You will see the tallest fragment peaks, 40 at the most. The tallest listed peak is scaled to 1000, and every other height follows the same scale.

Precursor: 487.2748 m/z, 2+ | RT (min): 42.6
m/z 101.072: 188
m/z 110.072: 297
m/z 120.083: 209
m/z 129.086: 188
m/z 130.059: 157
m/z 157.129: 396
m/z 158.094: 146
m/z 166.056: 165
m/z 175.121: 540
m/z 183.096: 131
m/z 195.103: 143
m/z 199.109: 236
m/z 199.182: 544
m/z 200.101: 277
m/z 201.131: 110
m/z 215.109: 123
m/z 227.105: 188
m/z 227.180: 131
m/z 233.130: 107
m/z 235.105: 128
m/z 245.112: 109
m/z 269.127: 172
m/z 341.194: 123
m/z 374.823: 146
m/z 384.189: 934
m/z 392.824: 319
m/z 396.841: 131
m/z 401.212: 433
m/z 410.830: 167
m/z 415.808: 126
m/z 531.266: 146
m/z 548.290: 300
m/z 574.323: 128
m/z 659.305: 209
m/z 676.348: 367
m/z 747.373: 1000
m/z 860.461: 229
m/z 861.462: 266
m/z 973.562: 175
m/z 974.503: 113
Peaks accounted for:
- y1 +R, 175.12
- y3 +PE, 401.21
- y4 +F, 548.29
- y5 +Q, 676.35
- y6 +A, 747.37
- y7 +L, 860.46
- y1-NH3, 158.09
- y3-NH3, 384.19
- y4-NH3, 531.27
- y5-NH3, 659.31
- a2, 199.18
- PE-CO internal, 199.11
- PE internal, 227.11
- Imm-Q, 101.07
- Imm-F, 120.08
Best match: ILAQFPER 0.99
Modifications: none
Elemental formula: C45H72N12O12
Calculated mass: 972.5393 Da
Mass error: -4.3 ppm
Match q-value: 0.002
Observed mass: 972.535 Da
Residues whose order the peaks leave open: P6-E7

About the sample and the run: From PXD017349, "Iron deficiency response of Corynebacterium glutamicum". Material from Corynebacterium glutamicum ATCC 13032 was analysed. Recorded for this sample: strain: ATCC 13032; genotype: wild type; material: cells; medium: glucose minimal medium; time: late exponential phase; treatment: regular iron; dose: 36 µM iron. enzyme=trypsin. Analysis was carried out on TripleTOF 6600.